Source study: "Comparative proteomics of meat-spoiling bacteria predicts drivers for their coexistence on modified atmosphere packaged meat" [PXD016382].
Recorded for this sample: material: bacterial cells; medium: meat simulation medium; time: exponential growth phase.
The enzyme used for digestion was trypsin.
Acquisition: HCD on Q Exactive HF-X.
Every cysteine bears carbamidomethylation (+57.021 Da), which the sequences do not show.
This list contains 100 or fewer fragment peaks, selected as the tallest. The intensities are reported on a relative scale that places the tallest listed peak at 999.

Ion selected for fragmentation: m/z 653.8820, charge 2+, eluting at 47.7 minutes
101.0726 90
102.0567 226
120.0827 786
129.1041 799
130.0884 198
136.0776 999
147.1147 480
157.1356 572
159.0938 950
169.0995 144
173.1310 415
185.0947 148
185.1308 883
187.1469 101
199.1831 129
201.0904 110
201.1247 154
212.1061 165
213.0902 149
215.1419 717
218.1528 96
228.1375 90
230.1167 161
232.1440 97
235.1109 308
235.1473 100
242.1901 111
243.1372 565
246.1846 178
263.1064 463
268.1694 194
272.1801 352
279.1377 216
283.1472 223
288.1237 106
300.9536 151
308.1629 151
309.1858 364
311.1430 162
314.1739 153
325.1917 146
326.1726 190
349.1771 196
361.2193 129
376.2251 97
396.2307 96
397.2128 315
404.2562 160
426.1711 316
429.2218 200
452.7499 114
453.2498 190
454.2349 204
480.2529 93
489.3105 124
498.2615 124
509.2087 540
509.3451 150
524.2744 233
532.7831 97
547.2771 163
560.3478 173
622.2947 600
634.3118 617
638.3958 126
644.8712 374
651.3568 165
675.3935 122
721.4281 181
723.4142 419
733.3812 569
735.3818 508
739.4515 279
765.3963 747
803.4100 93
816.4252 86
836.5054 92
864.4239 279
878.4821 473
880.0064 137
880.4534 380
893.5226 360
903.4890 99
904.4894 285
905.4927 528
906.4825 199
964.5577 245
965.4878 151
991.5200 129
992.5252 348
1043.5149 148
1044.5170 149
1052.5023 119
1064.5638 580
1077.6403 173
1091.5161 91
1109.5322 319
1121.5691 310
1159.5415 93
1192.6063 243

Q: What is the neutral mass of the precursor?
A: 1305.749 Da, calculated as (m/z − 1.00728) × 2.

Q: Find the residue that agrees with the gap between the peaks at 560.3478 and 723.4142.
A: The two peaks differ by 163.0664; this matches tyrosine (Y), residue mass 163.0633.

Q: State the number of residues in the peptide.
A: Length: 13 residues.

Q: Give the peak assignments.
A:
a1: 101.0726
y1-18: 129.1041
y1-17: 130.0884
imm(Y): 136.0776
y1: 147.1147
y2-17: 201.1247
b2-18: 212.1061
b2-17: 213.0902
y2: 218.1528
b2: 230.1167
b3-18: 325.1917
b3-17: 326.1726
b4-18: 396.2307
b4-17: 397.2128
y4: 404.2562
b5-18: 453.2498
b5-17: 454.2349
y6: 560.3478
prec-18^2+: 644.8712
y7: 723.4142
y8: 836.5054
y9: 893.5226
y10: 964.5577
y11: 1077.6403

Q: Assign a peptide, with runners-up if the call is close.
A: QTLAGIYGVSVAK, high, 99%
Likely also present: KLPAVETLGSTEIICSDK (3+), giving b2 242.1901, y3 349.1771, y4 509.2087, y5 622.2947, b6 638.3958, y6 735.3818, y7 864.4239, y9 1052.5023, y10 1109.5322